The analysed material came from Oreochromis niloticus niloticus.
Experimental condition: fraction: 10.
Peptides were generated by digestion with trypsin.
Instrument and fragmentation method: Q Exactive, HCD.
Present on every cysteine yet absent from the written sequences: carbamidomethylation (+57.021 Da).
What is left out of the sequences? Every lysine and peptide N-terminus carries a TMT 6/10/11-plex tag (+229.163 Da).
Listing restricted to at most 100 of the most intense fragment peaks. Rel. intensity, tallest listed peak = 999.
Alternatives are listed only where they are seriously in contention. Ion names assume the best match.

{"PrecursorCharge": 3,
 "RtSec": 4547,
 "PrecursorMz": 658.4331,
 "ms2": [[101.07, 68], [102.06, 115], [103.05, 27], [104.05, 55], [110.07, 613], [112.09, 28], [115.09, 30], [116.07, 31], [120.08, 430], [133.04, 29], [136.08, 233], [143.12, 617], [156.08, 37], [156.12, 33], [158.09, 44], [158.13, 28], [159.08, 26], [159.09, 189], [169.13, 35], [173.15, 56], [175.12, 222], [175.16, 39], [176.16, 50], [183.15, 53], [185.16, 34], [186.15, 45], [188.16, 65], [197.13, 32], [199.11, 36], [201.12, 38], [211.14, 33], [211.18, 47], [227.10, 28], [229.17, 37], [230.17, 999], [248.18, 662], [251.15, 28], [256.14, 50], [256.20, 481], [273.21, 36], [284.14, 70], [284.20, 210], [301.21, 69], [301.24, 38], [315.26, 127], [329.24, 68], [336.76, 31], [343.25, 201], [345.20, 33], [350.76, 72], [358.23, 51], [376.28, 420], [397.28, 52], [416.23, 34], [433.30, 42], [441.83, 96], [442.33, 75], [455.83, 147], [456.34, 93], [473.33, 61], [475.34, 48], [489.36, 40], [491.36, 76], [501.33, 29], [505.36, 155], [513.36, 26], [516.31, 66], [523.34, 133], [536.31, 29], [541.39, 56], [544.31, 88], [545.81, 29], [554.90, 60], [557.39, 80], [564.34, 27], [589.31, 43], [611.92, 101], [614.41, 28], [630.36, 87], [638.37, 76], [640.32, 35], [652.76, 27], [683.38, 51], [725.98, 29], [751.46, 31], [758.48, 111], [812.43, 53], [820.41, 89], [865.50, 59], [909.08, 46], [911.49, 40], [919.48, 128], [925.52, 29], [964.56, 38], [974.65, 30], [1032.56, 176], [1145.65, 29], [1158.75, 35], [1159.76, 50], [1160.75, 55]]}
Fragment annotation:
376.28 y_1+
523.34 y_2+
638.37 y_3+
751.46 y_4+
865.50 y_5+
964.56 y_6+
343.25 b_1+
350.76 b_2++
455.83 b_4++
505.36 b_5++
554.90 b_6++
611.92 b_7++
725.98 b_9++
315.26 a_1+
652.76 precursor-NH3+++
120.08 immonium F
230.17 intact tag
First choice: LKPLVVNLDFK
Reliability: very high, 99%
PTMs: only the fixed ones
Molecular formula: C86[13C]12H164N17[15N]3O21
Precursor error: +4.1 ppm
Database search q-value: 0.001
From protein: Acid ceramidase (ASAH1, I3JV80)
Taxon: Oreochromis niloticus
Neutral mass: 1972.277 Da
Order not fixed by the main ion series: P3-L4